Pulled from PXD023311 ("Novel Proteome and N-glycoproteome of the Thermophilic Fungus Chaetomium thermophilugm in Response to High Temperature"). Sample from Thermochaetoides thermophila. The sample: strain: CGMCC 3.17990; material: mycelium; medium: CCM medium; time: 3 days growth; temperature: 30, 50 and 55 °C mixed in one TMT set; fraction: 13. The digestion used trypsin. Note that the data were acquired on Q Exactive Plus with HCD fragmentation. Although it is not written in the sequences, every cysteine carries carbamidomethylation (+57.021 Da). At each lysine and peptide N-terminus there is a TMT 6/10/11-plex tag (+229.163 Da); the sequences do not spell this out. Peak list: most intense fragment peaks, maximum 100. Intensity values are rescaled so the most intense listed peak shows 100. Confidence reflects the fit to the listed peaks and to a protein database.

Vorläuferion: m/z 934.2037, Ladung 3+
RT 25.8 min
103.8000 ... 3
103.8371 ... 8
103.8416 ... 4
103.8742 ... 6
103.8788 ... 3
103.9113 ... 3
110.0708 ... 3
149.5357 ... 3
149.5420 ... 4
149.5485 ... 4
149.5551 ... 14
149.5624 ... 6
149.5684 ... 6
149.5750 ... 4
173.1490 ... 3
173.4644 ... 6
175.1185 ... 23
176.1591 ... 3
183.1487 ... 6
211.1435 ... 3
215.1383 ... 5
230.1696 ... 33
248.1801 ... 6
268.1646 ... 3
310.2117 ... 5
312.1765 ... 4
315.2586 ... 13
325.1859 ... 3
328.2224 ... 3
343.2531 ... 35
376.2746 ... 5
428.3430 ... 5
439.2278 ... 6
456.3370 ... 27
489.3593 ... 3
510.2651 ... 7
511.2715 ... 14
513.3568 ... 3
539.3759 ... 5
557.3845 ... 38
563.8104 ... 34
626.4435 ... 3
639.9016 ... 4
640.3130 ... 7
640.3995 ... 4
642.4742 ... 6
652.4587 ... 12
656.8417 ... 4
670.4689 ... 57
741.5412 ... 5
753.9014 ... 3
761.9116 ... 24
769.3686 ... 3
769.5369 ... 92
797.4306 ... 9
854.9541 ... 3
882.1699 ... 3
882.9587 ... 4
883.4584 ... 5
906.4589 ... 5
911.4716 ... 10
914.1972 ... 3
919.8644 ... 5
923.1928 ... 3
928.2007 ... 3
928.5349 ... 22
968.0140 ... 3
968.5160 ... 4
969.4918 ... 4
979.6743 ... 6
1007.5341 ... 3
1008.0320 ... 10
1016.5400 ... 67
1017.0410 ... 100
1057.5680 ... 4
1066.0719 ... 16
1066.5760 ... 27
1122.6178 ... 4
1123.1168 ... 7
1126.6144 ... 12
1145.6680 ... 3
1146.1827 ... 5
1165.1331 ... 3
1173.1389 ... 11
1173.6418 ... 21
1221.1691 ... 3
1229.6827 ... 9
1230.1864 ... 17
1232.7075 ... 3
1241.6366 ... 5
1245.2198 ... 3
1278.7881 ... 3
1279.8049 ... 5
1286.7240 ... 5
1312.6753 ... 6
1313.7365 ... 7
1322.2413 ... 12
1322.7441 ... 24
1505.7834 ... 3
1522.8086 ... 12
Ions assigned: [(1017.0410, "y17 2+ isotope"), (769.5369, "b5"), (1016.5400, "y17 2+"), (670.4689, "b4"), (557.3845, "b3"), (343.2531, "b1"), (563.8104, "y7 2+"), (230.1696, "tag ion"), (456.3370, "b2"), (1066.5760, "y18 2+ isotope"), (761.9116, "y11 2+"), (175.1185, "y1"), (928.5349, "p-NH3 3+"), (1173.6418, "y20 2+ isotope"), (1230.1864, "y21 2+ isotope"), (1066.0719, "y18 2+"), (511.2715, "y4"), (315.2586, "a1"), (1126.6144, "y7"), (1522.8086, "y11"), (652.4587, "b4-H2O"), (1173.1389, "y20 2+"), (1008.0320, "y17-NH3 2+"), (911.4716, "y15 2+"), (797.4306, "y12 2+"), (1229.6827, "y21 2+"), (1313.7365, "b21 2+"), (640.3130, "y5"), (1123.1168, "y19 2+ isotope"), (510.2651, "int. PIGGNA"), (642.4742, "a4"), (183.1487, "int. PI-CO"), (1312.6753, "y9"), (439.2278, "int. PIGGN"), (979.6743, "b7"), (310.2117, "int. IVP"), (539.3759, "b3-H2O"), (741.5412, "a5"), (215.1383, "int. IT"), (883.4584, "y14 2+ isotope"), (428.3430, "a2"), (1241.6366, "y8"), (312.1765, "y2"), (968.5160, "y16 2+ isotope"), (1122.6178, "y19 2+"), (656.8417, "y9 2+"), (882.9587, "y14 2+"), (1057.5680, "y18-NH3 2+"), (211.1435, "int. PI"), (268.1646, "int. PIG"), (325.1859, "int. PIGG"), (1278.7881, "b11"), (1007.5341, "y17-H2O 2+"), (1145.6680, "b18 2+"), (328.2224, "int. ITI"), (110.0708, "immonium H"), (968.0140, "y16 2+"), (1221.1691, "y21-NH3 2+"), (1245.2198, "b20 2+"), (928.2007, "p-H2O 3+"), (1505.7834, "y11-NH3")]
Match: LITIVPIGGNAPLADKEEAQHR
Estimated probability: 99%
PTMs: only the fixed ones; Formula: C119[13C]8H212N32[15N]2O36; Error: -4.3 ppm; Share of listed intensity explained: 82%; Bonds covered: 17 of 21; From protein: FAD-binding PCMH-type domain-containing protein (CTHT_0069200, G0SH96); Protein positions: 503-524; Organism: Chaetomium thermophilum; Residues the ladder does not order: G9-N10, P12-L13, K16-E17, A19-Q20